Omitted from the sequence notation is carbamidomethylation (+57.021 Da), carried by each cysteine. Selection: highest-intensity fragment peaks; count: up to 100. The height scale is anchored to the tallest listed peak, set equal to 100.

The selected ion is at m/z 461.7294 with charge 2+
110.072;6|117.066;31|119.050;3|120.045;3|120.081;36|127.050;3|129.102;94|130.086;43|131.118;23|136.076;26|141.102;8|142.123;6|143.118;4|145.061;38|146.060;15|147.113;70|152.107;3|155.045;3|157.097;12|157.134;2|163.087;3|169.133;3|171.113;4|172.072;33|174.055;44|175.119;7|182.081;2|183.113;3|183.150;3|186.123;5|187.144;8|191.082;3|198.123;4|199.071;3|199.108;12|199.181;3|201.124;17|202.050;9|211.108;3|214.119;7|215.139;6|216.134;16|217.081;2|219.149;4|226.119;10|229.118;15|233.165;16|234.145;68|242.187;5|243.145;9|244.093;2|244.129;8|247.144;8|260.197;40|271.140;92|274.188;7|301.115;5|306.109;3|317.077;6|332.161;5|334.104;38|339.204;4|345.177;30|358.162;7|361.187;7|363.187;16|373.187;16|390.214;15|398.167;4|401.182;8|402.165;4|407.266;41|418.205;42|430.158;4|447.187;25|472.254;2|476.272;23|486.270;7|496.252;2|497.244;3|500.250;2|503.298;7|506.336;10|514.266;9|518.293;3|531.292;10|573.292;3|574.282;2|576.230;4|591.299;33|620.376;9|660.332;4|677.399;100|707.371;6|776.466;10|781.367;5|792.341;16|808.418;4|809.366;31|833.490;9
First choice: IW(+31.99)DLESK (0.90)
Modifications: dioxidation on W2
Calculated monoisotopic mass: 921.4444 Da
Error: -0.1 ppm
Intensity explained: 32%
From protein: Small ribosomal subunit protein RACK1 (LOC118272196, A0A2H1WAA4)
Protein positions: 258-264
Species: Spodoptera frugiperda
Measured neutral mass: 921.444 Da
Order not fixed by the main ion series: none
Assigned peaks:
y1-H2O 129.102
y1-NH3 130.086
y1 147.113
y2-H2O 216.134
y2 234.145
b2 332.161
y3-H2O 345.177
int. DLE 358.162
y3 363.187
b3 447.187
y4 476.272
y5-H2O 573.292
int. W(+31.99)DLE 576.230
y5 591.299
y6-NH3 792.341
y6 809.366

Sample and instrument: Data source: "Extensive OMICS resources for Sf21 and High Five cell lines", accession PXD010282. Species in the dataset: Spodoptera frugiperda and Trichoplusia ni. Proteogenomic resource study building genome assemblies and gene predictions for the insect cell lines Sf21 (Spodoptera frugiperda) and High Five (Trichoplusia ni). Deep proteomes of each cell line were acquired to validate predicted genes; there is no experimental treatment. Sample conditions: strain: Sf21; material: cells; extract: tryptic peptides, high pH reversed-phase prefractionated; method: MaxQuant Andromeda peak list, HCD FTMS. Proteolysis was carried out with trypsin. Where isotope peaks gave a fragment's charge, it was converted to its singly charged m/z.